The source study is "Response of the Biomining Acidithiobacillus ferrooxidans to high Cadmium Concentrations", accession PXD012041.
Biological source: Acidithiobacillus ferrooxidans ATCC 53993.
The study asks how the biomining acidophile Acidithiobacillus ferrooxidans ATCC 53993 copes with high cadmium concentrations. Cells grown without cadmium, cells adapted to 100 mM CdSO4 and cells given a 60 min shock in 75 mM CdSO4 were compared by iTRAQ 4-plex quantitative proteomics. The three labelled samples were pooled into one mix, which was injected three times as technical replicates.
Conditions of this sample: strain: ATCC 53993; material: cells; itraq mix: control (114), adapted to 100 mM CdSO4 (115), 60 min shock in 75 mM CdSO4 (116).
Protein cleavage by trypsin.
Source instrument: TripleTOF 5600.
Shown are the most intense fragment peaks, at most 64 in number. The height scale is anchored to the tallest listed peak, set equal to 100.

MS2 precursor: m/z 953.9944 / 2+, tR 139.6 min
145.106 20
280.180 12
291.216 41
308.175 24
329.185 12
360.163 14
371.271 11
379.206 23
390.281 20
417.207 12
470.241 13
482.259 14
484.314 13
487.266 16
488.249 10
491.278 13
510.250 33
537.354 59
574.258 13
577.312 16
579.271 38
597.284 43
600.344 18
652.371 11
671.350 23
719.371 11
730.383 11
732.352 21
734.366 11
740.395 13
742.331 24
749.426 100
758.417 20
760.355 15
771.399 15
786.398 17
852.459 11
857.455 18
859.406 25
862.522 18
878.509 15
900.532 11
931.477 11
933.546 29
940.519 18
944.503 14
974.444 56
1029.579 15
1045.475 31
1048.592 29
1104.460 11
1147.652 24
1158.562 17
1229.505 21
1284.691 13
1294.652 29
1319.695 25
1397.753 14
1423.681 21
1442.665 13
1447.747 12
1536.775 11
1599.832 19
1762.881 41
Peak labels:
mz,ion
291.216,y1
390.281,y2
537.354,y3
652.371,y4
749.426,y5
862.522,y6
933.546,y7
1048.592,y8
1147.652,y9
1397.753,y11
1599.832,y13
308.175,b1
379.206,b2
510.250,b3
597.284,b4
760.355,b5
859.406,b6
974.444,b7
1045.475,b8
1158.562,b9
579.271,b4-18
742.331,b5-18
280.180,a1
482.259,a3
732.352,a5
Proposed peptide: [iTRAQ4plex]-YAMSYVDALPDFVK[iTRAQ4plex] (confidence 0.99)
Theoretical neutral mass: 1905.9790 Da; Precursor error: -2.5 ppm; Explained intensity: 55%; Bond coverage: 13 of 13; Protein's organism: Acidithiobacillus ferrooxidans; Neutral mass: 1905.974 Da; Stretches of unproven order: none